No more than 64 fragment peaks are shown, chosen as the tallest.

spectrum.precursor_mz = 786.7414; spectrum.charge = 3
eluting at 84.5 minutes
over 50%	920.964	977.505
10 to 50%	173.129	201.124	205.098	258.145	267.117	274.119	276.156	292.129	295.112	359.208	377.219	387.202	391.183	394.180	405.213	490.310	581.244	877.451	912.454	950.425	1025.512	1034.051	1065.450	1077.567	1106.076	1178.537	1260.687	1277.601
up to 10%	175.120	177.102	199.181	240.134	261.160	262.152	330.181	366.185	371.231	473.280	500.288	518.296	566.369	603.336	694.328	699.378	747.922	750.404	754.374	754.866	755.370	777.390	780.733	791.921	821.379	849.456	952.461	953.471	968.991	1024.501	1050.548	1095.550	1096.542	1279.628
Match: FGSLLSGNGQHPLSNVFLVDEK
Chance of being right: 99%
Could also be: nothing close
Modifications: none | Molecular formula: C106H164N28O33 | Calculated monoisotopic mass: 2357.2016 Da | Precursor mass error: +0.3 ppm | Matched intensity: 61% | Bonds covered: 15 of 21 | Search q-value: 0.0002 | Protein: 2-hydroxyacyl-CoA lyase 2 (WBGene00100945, A0A2A6C450) | Order taken from the database: G7-N8, G9-Q10, P12-L13, S14-N15, L18-V19, E21-K22
Interpreted peaks: {"276.156": "y2+ +EK", "391.183": "y3+ +D", "603.336": "y5+ +LV", "750.404": "y6+ +F", "1050.548": "y9+ +SNV", "1260.687": "y11+ +PL", "699.378": "y12++ +H", "791.921": "y14++ +GQ", "877.451": "y16++ +GN", "920.964": "y17++ +S", "977.505": "y18++ +L", "1034.051": "y19++ +L", "1077.567": "y20++ +S", "1106.076": "y21++ +G", "205.098": "b2+ +FG", "292.129": "b3+ +S", "405.213": "b4+ +L", "518.296": "b5+ +L", "755.370": "b15++", "258.145": "y2-H2O+", "912.454": "y17-NH3++", "968.991": "y18-NH3++", "274.119": "b3-H2O+", "387.202": "b4-H2O+", "500.288": "b5-H2O+", "177.102": "a2+", "377.219": "a4+", "780.733": "precursor-H2O+++", "173.129": "internal SL-CO", "201.124": "internal SL", "261.160": "internal FL", "371.231": "internal GSLL"}
Probably mixed in: M[+15.9949]FVLDEADEMLSR (2+, m/z 786.36): y1+ 175.120, y2+ 262.152, b2+ 295.112, b3+ 394.180, y7+ 821.379, y8+ 950.425, y9+ 1065.450, y10+ 1178.537, y11+ 1277.601

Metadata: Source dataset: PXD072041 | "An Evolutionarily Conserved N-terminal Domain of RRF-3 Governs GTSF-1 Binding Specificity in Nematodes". Species listed for the study: Caenorhabditis briggsae and Pristionchus pacificus. Sample details: material: whole animals (gravid adults); genotype: wild type; treatment: IgG control (rabbit IgG); time: adult; extract: immunoprecipitation. Peptides were generated by digestion with trypsin. Instrument: Q Exactive Plus, HCD.